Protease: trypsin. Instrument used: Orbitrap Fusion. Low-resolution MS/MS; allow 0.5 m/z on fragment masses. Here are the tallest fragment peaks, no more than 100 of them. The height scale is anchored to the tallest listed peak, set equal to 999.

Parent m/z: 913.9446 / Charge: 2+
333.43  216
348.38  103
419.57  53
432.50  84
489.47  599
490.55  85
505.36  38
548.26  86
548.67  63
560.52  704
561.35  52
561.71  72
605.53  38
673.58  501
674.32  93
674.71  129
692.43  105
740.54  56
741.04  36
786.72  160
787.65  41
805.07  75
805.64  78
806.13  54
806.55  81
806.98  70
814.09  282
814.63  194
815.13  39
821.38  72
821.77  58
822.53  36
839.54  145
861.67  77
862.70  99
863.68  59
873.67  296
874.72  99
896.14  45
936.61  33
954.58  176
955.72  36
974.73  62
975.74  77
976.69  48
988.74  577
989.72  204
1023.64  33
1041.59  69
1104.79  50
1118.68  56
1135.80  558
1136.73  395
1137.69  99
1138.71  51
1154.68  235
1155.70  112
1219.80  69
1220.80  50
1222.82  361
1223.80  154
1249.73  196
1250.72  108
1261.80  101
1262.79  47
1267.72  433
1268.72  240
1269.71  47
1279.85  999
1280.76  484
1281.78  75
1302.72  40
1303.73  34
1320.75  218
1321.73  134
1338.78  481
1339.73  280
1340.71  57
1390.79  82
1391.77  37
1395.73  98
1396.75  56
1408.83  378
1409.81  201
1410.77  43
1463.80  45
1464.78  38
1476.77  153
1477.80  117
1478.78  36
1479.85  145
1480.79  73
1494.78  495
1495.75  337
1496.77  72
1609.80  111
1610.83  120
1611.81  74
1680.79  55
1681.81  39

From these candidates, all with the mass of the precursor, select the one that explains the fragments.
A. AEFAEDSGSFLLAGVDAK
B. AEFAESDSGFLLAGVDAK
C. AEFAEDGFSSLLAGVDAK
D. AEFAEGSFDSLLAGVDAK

(D)
Count the b and y ions that match: 23 for A, 22 for B, 24 for C and 30 for D.

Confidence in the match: high
Assignments: 333.43 [y3] | 432.50 [y4] | 489.47 [y5] | 560.52 [y6] | 673.58 [y7] | 786.72 [y8] | 873.67 [y9] | 988.74 [y10] | 1135.80 [y11] | 1222.82 [y12] | 1279.85 [y13] | 1408.83 [y14] | 1479.85 [y15] | 740.54 [y15++] | 814.09 [y16++] | 348.38 [b3] | 605.53 [b6] | 692.43 [b7] | 839.54 [b8] | 954.58 [b9] | 1041.59 [b10] | 1154.68 [b11] | 1267.72 [b12] | 1338.78 [b13] | 1395.73 [b14] | 1494.78 [b15] | 1609.80 [b16] | 1118.68 [y11-NH3] | 1261.80 [y13-H2O] | 1390.79 [y14-H2O] | 674.32 [b7-H2O] | 936.61 [b9-H2O] | 1023.64 [b10-H2O] | 1249.73 [b12-H2O] | 1320.75 [b13-H2O] | 490.55 [y5 M+1] | 561.35 [y6 M+1] | 787.65 [y8 M+1] | 874.72 [y9 M+1] | 955.72 [b9 M+1] | 989.72 [y10 M+1] | 1136.73 [y11 M+1] | 1155.70 [b11 M+1] | 1223.80 [y12 M+1] | 1250.72 [b12-H2O M+1] | 1268.72 [b12 M+1] | 1280.76 [y13 M+1] | 1321.73 [b13-H2O M+1] | 1339.73 [b13 M+1] | 1396.75 [b14 M+1] | 1409.81 [y14 M+1] | 1480.79 [y15 M+1] | 1495.75 [b15 M+1] | 1610.83 [b16 M+1]